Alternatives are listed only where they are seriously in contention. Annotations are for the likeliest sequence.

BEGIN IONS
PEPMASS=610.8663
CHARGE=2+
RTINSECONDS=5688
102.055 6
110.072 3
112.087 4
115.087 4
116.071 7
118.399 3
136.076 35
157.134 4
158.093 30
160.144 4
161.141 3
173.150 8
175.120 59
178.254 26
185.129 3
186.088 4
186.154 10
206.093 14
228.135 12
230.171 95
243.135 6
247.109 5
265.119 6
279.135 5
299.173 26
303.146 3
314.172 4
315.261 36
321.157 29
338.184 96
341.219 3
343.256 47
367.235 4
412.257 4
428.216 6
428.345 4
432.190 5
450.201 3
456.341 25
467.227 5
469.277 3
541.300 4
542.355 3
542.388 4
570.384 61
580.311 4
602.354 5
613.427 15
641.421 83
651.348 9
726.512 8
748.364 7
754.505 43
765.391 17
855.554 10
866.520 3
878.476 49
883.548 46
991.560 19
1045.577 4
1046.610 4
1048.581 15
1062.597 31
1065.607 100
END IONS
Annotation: 175.120 = y1 +R, 338.184 = y2 +Y, 467.227 = y3 +E, 580.311 = y4 +L, 651.348 = y5 +A, 765.391 = y6 +N, 878.476 = y7 +L, 343.256 = b1 +[TMT6plex]-I, 456.341 = b2 +L, 570.384 = b3 +N, 641.421 = b4 +A, 754.505 = b5 +L, 883.548 = b6 +E, 1046.610 = b7 +Y, 158.093 = y1-NH3, 321.157 = y2-NH3, 450.201 = y3-NH3, 748.364 = y6-NH3, 866.520 = b6-NH3, 315.261 = a1, 428.345 = a2, 542.388 = a3, 613.427 = a4, 726.512 = a5, 855.554 = a6, 602.354 = p-NH3^2+, 157.134 = int(AL-CO), 185.129 = int(AL), 186.088 = int(NA), 228.135 = int(LN), 243.135 = int(LE), 299.173 = int(LNA), 314.172 = int(ALE), 412.257 = int(LNAL), 428.216 = int(NALE), 102.055 = immonium E, 112.087 = immonium R-NH3, 136.076 = immonium Y, 230.171 = intact tag
Proposed peptides:
  [TMT6plex]-ILNALEYR [secure, 99%]
Elemental formula: C53[13C]4H94N13[15N]O15
Precursor error: +4.3 ppm
Backbone bonds with an ion: 7 of 7
Protein match: Carbon monoxide dehydrogenase (Dhaf_2798, B8FXA3)
Location: 643-650
Species: Desulfitobacterium hafniense
Residues whose order the peaks leave open: none

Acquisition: The sample was taken from Desulfitobacterium hafniense DCB-2. Sample conditions: strain: DCB-2; material: cells; extract: OFF-Gel peptide fraction; fraction: 04. The peptides result from digestion with trypsin. Mass spectrometer Orbitrap Fusion Lumos, fragmentation HCD.